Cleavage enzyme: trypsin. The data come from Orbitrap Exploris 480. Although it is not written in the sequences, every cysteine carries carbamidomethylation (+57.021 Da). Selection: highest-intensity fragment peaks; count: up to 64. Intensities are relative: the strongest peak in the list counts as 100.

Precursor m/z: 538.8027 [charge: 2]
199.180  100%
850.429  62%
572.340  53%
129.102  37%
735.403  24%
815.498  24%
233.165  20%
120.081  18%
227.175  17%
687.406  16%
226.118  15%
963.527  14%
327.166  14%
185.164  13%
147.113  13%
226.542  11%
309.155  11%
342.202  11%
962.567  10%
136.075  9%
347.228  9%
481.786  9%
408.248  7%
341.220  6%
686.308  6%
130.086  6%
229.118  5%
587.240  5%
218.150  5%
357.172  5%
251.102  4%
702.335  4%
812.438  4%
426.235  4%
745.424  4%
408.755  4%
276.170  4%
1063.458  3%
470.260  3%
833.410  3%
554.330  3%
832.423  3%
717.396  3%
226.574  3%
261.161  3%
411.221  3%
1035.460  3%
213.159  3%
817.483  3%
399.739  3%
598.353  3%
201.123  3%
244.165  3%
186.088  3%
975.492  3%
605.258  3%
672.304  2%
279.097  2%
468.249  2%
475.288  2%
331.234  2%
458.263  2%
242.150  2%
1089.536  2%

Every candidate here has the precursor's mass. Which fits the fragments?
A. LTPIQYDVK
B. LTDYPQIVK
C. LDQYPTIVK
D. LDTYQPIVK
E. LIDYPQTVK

E = LIDYPQTVK. How many b and y ions does each candidate match? 2 for A, 3 for B, 4 for C, 3 for D and 8 for E.

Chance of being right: 0.99
Identified fragments:
147.11 y1 +K
347.23 y3 +TV
475.29 y4 +Q
572.34 y5 +P
735.40 y6 +Y
850.43 y7 +D
227.18 b2 +LI
342.20 b3 +D
129.10 y1-18
130.09 y1-17
458.26 y4-17
554.33 y5-18
717.40 y6-18
832.42 y7-18
833.41 y7-17
199.18 a2
201.12 internal TV
226.12 internal PQ
229.12 internal ID
251.10 internal DY-28
279.10 internal DY
309.16 internal PQT-18
327.17 internal PQT
426.24 internal PQTV
136.08 Y immonium
Probable second peptide in the scan: IFKDLQLAK (2+), giving y2 218.15, b2 261.16, y3 331.23, y6 687.41, b6 745.42, y7 815.50, y8 962.57